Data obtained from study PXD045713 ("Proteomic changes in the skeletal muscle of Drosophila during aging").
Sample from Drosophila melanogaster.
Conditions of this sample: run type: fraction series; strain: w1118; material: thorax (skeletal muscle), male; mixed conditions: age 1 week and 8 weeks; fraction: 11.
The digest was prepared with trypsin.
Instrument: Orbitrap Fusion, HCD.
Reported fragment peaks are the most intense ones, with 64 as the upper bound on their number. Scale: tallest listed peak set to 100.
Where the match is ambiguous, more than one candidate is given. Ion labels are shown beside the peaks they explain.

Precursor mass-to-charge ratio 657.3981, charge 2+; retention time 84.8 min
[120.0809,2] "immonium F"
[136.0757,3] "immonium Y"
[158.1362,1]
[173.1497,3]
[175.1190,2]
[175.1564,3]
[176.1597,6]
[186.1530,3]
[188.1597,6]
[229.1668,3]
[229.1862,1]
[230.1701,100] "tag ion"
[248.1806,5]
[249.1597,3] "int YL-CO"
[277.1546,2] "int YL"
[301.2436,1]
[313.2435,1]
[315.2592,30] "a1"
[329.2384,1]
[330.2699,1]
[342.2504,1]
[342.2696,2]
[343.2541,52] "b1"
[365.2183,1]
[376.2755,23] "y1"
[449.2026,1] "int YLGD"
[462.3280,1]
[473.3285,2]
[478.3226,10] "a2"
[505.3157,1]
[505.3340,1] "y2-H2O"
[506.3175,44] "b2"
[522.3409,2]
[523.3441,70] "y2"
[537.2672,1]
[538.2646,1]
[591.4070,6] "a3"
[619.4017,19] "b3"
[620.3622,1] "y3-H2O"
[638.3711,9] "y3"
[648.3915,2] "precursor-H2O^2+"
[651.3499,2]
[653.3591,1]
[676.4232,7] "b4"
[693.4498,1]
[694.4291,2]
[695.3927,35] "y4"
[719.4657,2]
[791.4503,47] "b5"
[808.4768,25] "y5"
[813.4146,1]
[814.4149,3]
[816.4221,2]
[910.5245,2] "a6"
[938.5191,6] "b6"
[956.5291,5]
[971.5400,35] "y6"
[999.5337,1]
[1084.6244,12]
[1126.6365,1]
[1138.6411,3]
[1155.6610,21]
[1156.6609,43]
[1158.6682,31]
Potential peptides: {"(tmt)-LYLGDFK(tmt)": "very high"}
Elemental formula: C58[13C]8H102N10[15N]2O15; Calculated mass: 1312.7797 Da; Precursor error: +1.5 ppm; Share of listed intensity explained: 75%; Bonds covered: 6 of 6; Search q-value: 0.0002; Taxon: Drosophila melanogaster; Order not shown by the fragments: none